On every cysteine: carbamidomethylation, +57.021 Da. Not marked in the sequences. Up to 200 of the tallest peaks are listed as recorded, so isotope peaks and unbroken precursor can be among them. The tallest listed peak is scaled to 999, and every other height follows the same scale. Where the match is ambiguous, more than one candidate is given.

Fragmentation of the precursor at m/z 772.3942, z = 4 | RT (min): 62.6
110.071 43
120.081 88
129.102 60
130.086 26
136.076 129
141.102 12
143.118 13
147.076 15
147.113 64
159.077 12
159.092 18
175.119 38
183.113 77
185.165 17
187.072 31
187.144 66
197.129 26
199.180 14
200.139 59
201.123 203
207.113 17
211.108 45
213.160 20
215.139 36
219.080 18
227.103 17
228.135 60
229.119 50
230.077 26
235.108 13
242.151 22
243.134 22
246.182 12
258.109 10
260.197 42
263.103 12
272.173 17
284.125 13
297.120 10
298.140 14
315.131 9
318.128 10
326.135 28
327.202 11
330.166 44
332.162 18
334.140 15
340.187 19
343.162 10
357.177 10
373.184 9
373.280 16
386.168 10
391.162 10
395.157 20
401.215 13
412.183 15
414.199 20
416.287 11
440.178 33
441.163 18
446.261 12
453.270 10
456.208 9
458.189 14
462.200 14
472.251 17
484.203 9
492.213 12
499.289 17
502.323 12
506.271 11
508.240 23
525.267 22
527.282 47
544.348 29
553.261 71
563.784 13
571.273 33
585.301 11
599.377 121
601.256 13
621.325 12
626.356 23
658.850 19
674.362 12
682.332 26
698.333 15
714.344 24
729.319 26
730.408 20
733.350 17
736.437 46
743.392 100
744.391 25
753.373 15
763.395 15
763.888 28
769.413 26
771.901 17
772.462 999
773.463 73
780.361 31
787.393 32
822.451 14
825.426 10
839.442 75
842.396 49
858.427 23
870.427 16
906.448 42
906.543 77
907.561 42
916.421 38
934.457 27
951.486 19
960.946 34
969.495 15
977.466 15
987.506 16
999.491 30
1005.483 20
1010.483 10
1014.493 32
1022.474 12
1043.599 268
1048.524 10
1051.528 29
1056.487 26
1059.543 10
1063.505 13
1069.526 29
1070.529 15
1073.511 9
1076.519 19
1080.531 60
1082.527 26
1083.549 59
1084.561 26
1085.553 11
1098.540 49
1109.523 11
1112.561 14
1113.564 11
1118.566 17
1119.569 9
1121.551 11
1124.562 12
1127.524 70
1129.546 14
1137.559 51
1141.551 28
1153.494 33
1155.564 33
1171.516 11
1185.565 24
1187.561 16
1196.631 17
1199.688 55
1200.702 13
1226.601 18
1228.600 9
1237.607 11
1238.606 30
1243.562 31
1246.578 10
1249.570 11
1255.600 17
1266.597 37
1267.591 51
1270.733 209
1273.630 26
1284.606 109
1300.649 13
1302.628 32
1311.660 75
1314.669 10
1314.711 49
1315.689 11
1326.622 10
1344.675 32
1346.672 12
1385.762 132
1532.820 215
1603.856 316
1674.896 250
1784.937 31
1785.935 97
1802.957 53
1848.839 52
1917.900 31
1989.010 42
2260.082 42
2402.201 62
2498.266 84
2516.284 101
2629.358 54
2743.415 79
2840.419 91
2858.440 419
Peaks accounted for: y1 +K at 147.113, y2 +I at 260.197, y3 +L at 373.280, y3++ at 187.144, y4 +E at 502.323, y5 +P at 599.377, y6 +H at 736.437, y8 +GI at 906.543, y9 +H at 1043.599, y11 +GV at 1199.688, y12 +A at 1270.733, y13 +D at 1385.762, y14 +F at 1532.820, y15 +A at 1603.856, y16 +A at 1674.896, y17 +Q at 1802.957, y19 +GE at 1989.010, y20++ +E at 1059.543, y23 +IRE at 2516.284, y23+++ at 839.442, y24 +I at 2629.358, y25 +N at 2743.415, y26 +D at 2858.440, b2 +EV at 229.119, b4 +DN at 458.189, b5 +I at 571.273, b8 +IRE at 969.495, b9 +E at 1098.540, b10 +G at 1155.564, b11 +E at 1284.606, y1-H2O at 129.102, y1-NH3 at 130.086, y17-H2O at 1784.937, y17-NH3 at 1785.935, y23-H2O at 2498.266, y26-H2O at 2840.419, b2-H2O at 211.108, b3-H2O at 326.135, b4-H2O at 440.178, b4-NH3 at 441.163, b5-H2O at 553.261, b7-H2O at 822.451, b8-H2O at 951.486, b9-H2O at 1080.531, b10-H2O at 1137.559, b11-H2O at 1266.597, b11-NH3 at 1267.591, b13-H2O++ at 733.350, b15-H2O++ at 842.396, a2 at 201.123, internal EG-CO at 159.077, internal EG at 187.072, internal NI-CO at 200.139, internal EL-CO at 215.139, internal PE at 227.103, internal NI at 228.135, internal DN at 230.077, internal FD-CO at 235.108, internal EL at 243.134, internal EQ at 258.109, internal FD at 263.103, internal GEQ-H2O at 297.120, internal GEQ at 315.131, internal AFD at 334.140, internal PEL at 340.187, internal DNI at 343.162, internal GEQA at 386.168, internal FDAG at 391.162, internal PELI at 453.270, H immonium at 110.071, F immonium at 120.081
Match: EVDNIIREEGEQAAFDAGVHGIHPELIK (0.99)
Chemical formula: C135H212N38O45
Calculated monoisotopic mass: 3085.5469 Da
Share of listed intensity explained: 54%
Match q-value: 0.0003
Precursor neutral mass: 3085.548 Da
Order not shown by the fragments: E1-V2, I6-E8, G18-V19, G21-I22

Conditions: Digestion of the proteins employed trypsin. The data come from Orbitrap Exploris 480.